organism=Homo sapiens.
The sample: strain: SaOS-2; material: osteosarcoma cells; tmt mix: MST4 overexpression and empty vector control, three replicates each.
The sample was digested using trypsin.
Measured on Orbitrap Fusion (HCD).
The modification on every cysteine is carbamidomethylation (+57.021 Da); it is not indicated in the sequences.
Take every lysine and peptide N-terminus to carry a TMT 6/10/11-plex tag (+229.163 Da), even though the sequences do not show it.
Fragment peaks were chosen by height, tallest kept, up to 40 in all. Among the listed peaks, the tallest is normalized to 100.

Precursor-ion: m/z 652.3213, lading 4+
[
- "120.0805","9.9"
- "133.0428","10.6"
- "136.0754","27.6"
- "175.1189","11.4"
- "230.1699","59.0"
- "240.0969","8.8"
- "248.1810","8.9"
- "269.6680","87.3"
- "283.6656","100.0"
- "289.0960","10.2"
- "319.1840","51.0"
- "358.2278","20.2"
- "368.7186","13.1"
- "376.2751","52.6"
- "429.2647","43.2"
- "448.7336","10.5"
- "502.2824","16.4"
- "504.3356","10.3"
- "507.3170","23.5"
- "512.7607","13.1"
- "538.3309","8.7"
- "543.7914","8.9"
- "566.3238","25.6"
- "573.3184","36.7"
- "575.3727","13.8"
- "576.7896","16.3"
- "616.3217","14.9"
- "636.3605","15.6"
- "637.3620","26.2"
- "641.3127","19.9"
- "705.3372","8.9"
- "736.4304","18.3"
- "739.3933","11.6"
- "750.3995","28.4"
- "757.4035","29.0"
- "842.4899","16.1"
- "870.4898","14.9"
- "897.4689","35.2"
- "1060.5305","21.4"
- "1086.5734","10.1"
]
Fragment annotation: y1+ = 376.28, y2+ = 507.32, y3+ = 636.36, y4+ = 750.40, y5+ = 897.47, y6+ = 1060.53, b1+ = 358.23, b2+ = 429.26, b3+ = 566.32, b3++ = 283.67, b4+ = 637.36, b4++ = 319.18, b5+ = 736.43, b5++ = 368.72, b6++ = 448.73, b7++ = 512.76, b8++ = 576.79, b9++ = 641.31, b10++ = 705.34, a3+ = 538.33, CQ internal = 289.10, immonium F = 120.08, immonium C(cam) = 133.04, immonium Y = 136.08, whole tag = 230.17
Peptide: QAHAVCQQEQHYFNEMK 99%
Mods: only the fixed ones; Formula: C107[13C]8H174N30[15N]2O33S2; Calculated mass: 2605.2572 Da; Intensity explained: 69%; Backbone bonds with an ion: 16 of 16; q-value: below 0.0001; From protein: A-kinase anchor protein 9 (AKAP9, Q99996); Residues: 1476-1492; Species: Homo sapiens; Observed mass: 2605.256 Da